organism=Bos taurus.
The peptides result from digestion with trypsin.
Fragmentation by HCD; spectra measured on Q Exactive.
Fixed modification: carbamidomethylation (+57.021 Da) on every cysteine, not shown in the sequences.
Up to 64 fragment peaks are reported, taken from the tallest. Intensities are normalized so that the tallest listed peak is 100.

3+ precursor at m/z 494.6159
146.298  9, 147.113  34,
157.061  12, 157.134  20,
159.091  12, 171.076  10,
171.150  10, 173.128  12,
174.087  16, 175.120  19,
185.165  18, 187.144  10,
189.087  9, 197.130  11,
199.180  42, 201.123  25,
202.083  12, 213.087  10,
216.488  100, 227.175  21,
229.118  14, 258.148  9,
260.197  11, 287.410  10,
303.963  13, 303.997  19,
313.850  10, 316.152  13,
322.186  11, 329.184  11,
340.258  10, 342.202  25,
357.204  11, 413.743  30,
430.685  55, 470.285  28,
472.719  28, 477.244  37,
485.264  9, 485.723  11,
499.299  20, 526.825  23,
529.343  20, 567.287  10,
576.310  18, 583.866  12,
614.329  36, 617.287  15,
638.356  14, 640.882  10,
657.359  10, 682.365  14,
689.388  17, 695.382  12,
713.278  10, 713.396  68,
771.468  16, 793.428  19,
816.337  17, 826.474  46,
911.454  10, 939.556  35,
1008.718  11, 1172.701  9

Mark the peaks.
147.113: y1 +K; 499.299: y4 +SHK; 614.329: y5 +D; 713.396: y6 +V; 357.204: y6²⁺; 826.474: y7 +L; 413.743: y7²⁺; 939.556: y8 +L; 470.285: y8²⁺; 526.825: y9²⁺ +L; 640.882: y11²⁺ +DL; 202.083: b2 +NS; 695.382: y6-H2O; 638.356: b6-H2O; 174.087: a2; 316.152: SDL internal; 340.258: LLL internal; 342.202: DLL internal

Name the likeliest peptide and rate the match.
NSDLLLLVDSHKK
How sure: 99%
Alternatives: none

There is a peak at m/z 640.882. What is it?
You are looking at y11²⁺ at m/z 640.882, which corresponds to the last 11 residues (DLLLLVDSHKK), charge 2+.

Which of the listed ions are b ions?
b2.

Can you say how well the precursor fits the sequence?
m/z calculated: 494.6156. Resulting error: +0.6 ppm.

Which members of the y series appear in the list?
y1, y4, y5, y6, y7, y8, y9 and y11.